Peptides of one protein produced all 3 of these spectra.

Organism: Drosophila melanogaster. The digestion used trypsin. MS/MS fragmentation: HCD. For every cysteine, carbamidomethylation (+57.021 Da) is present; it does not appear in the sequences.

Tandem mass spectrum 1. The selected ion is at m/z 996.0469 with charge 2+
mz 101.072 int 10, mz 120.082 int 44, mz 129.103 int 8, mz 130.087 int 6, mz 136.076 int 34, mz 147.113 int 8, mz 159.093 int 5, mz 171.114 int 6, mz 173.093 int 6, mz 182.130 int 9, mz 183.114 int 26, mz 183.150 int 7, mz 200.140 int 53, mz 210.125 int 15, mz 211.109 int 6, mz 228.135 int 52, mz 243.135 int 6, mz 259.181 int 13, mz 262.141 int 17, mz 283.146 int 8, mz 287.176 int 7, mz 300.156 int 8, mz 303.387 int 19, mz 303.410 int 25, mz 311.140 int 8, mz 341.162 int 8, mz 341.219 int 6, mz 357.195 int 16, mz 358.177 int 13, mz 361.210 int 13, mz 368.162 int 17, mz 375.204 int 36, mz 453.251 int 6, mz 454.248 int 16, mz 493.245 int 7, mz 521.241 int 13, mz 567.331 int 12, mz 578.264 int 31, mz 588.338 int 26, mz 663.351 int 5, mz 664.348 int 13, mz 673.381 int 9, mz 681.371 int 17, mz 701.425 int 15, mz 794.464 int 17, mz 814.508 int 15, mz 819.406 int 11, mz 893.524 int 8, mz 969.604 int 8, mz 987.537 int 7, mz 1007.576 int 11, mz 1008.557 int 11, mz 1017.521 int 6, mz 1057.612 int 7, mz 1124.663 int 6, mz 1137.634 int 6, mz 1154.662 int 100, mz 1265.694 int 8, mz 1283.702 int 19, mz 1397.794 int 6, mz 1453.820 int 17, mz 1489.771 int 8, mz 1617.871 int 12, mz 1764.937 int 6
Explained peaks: {"101.07": "a1", "120.08": "imm. F", "129.10": "y1-H2O", "130.09": "y1-NH3", "136.08": "imm. Y", "147.11": "y1", "159.09": "imm. W", "171.11": "internal GL", "200.14": "a2", "210.13": "b2-H2O", "211.11": "b2-NH3", "228.14": "b2", "243.14": "internal LE", "262.14": "y2", "283.15": "internal FY-CO", "300.16": "internal GLE", "311.14": "internal FY", "341.16": "internal PGW", "341.22": "internal LIN", "357.20": "b3-H2O", "358.18": "b3-NH3", "361.21": "y3", "368.16": "internal FYG", "375.20": "b3", "454.25": "internal PGWL", "521.24": "b4-NH3", "567.33": "internal PGWLI", "578.26": "b5-NH3", "588.34": "y5", "681.37": "internal PGWLIN", "701.43": "y6", "814.51": "y7", "819.41": "b7-H2O", "987.54": "prec-NH3^2", "1057.61": "y9", "1137.63": "y10-NH3", "1154.66": "y10", "1265.69": "y11-H2O", "1283.70": "y11", "1453.82": "y13"}
Top hit: QVFYGLEPGWLINIVDK (prob. 0.90)

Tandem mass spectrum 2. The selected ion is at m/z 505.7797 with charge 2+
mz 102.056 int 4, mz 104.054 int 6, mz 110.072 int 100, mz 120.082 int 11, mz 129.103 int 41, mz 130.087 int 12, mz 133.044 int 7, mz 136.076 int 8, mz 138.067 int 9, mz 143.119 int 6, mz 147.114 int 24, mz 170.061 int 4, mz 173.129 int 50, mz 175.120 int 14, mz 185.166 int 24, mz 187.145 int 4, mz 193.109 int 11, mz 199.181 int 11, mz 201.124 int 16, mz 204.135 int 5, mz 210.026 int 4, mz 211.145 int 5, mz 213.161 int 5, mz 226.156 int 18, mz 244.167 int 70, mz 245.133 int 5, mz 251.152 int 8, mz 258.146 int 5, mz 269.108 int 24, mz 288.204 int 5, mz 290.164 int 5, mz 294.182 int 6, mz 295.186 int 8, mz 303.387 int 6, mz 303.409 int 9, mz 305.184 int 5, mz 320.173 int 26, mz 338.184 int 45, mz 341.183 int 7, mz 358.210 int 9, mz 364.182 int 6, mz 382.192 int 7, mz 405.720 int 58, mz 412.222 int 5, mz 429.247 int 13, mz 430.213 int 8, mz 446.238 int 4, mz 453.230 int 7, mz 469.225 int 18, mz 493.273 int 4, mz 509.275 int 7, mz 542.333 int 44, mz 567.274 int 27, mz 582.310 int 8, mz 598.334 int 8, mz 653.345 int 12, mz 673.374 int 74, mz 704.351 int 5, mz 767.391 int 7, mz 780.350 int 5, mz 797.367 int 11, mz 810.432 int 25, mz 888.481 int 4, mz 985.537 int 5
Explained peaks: {"104.05": "imm. M", "110.07": "imm. H", "129.10": "y1-H2O", "130.09": "y1-NH3", "147.11": "y1", "173.13": "a2", "201.12": "b2", "226.16": "y2-H2O", "244.17": "y2", "245.13": "internal ML", "251.15": "internal LH", "269.11": "internal HM", "320.17": "b3-H2O", "338.18": "b3", "341.18": "y3-NH3", "358.21": "y3", "382.19": "internal LHM", "405.72": "y7^2", "412.22": "y4-NH3", "429.25": "y4", "430.21": "internal MLAN", "453.23": "internal HMLA", "469.23": "b4", "542.33": "y5", "582.31": "b5", "653.35": "b6", "673.37": "y6", "767.39": "b7", "810.43": "y7"}
Top hit: SLHMLANPK (prob. 0.99)

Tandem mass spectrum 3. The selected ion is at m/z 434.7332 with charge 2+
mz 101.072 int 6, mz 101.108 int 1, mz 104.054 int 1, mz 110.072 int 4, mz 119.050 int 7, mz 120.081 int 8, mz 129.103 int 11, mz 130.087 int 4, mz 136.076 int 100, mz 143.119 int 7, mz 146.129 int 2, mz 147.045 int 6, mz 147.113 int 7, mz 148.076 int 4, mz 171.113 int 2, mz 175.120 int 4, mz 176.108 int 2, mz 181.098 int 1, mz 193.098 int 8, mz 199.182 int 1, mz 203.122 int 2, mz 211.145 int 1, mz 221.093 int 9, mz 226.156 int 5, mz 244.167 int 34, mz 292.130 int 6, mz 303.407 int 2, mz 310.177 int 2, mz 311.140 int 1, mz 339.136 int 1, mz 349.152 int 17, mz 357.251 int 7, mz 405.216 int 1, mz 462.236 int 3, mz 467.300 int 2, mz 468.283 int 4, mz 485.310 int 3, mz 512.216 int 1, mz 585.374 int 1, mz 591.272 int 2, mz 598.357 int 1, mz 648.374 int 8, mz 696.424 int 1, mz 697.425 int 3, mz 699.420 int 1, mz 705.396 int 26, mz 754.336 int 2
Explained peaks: {"101.07": "imm. Q", "101.11": "imm. K", "129.10": "y1-H2O", "130.09": "y1-NH3", "136.08": "imm. Y", "147.11": "y1", "193.10": "a2", "211.15": "internal LP", "221.09": "b2", "226.16": "y2-H2O", "244.17": "y2", "292.13": "internal YQ", "349.15": "internal GYQ", "357.25": "y3", "405.22": "internal YQL", "462.24": "internal GYQL", "467.30": "y4-H2O", "468.28": "y4-NH3", "485.31": "y4", "512.22": "b4", "648.37": "y5", "705.40": "y6"}
Top hit: YGYQLPK (prob. 0.99)

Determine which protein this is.
Large ribosomal subunit protein uL15m (mRpL15, Q8T9L3).

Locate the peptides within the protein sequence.
SLHMLANPK (182-190), YGYQLPK (239-245), QVFYGLEPGWLINIVDK (263-279).

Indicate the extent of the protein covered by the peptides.
In residues: 33 of 286, or 12%.